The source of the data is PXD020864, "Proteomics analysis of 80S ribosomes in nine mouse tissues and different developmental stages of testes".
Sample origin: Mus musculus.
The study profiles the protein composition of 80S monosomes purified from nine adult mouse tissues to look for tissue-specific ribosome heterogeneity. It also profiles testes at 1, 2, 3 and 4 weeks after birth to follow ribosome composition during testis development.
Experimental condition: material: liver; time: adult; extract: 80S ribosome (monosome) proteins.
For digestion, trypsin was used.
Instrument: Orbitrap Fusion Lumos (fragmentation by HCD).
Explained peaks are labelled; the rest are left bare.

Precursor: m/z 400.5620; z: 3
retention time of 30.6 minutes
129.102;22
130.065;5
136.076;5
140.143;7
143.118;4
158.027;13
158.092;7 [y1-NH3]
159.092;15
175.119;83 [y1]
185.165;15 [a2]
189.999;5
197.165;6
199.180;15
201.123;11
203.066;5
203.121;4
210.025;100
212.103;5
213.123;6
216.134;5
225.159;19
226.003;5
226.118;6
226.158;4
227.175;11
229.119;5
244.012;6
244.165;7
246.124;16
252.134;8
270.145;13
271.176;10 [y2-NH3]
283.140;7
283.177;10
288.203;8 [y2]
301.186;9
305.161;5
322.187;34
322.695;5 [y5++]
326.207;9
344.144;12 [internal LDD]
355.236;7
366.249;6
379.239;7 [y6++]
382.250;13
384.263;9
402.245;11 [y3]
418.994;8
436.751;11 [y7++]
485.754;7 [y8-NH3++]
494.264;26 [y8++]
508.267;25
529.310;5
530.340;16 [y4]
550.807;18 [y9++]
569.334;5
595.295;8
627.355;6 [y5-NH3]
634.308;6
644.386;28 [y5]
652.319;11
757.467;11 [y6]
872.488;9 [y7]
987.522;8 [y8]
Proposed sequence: VLDDLNKNIR
Confidence: very high
Mods: none
Chemical formula: C51H90N16O17
Calculated monoisotopic mass: 1198.6670 Da
Mass error: -2.3 ppm
Matched intensity: 37%
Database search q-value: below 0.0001
Protein: Estradiol 17 beta-dehydrogenase 5 (Akr1c6, P70694)
Protein positions: 295-304
Measured neutral mass: 1198.664 Da
Residues whose order the peaks leave open: none